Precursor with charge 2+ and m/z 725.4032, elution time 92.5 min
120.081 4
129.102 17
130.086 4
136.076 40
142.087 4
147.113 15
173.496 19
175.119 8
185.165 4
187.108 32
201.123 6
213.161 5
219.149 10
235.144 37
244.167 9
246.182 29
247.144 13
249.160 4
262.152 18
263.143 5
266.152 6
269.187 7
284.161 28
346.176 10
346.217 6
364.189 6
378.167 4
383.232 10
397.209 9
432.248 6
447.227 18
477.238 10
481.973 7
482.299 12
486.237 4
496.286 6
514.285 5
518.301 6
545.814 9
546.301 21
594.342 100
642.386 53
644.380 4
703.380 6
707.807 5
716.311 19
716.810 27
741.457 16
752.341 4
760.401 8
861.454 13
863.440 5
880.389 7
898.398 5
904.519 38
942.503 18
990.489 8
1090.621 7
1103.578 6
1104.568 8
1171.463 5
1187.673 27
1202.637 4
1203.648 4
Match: YVPK(+58.01)YVPLADVK (favoured)
Neutral mass: 1448.792 Da
Identified fragments: y1+ (147.113), y2+ (246.182), y4+ (432.248), y6+ (642.386), y7+ (741.457), y8+ (904.519), y9+ (1090.621), y9++ (545.814), y10+ (1187.673), y10++ (594.342), b2+ (263.143), b4+ (546.301), y1-H2O+ (129.102), y1-NH3+ (130.086), a2+ (235.144), a4+ (518.301), PK(+58.01) internal (284.161), VPK(+58.01) internal (383.232), PLAD internal (397.209), PK(+58.01)Y internal (447.227), imm. Y (136.076)

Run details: The sample originates from Homo sapiens. Sample details: material: immortalized podocytes, streptavidin pulldown; treatment: BioID bait Cdc42; genotype: wild type. Peptides were generated by digestion with trypsin. Instrument for these spectra: Orbitrap Fusion.